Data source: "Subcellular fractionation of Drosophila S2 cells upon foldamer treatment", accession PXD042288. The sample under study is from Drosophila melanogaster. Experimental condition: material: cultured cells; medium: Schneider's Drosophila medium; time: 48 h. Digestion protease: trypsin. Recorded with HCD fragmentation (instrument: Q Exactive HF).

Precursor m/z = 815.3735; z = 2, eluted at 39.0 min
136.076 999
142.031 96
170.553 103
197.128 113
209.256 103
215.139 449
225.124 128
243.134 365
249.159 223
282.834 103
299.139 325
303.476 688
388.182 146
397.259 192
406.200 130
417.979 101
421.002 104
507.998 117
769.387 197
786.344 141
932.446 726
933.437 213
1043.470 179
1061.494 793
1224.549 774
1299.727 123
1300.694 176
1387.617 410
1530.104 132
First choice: ELYYEYNEEHLK [99%]
Calculated monoisotopic mass: 1628.7359 Da | Precursor mass error: -2.1 ppm | Explained intensity: 66% | Bonds covered: 6 of 11 | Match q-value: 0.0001 | Protein match: RE02581p (Nrd1, Q5U158) | Protein positions: 510-521 | Order taken from the database: E1-L2, N7-E9, H10-K12
Matched peaks: 136.076 [immonium Y], 215.139 [a2], 225.124 [b2-H2O], 243.134 [b2], 388.182 [b3-H2O], 397.259 [y3], 406.200 [b3], 769.387 [y6], 932.446 [y7], 1043.470 [y8-H2O], 1061.494 [y8], 1224.549 [y9], 1387.617 [y10]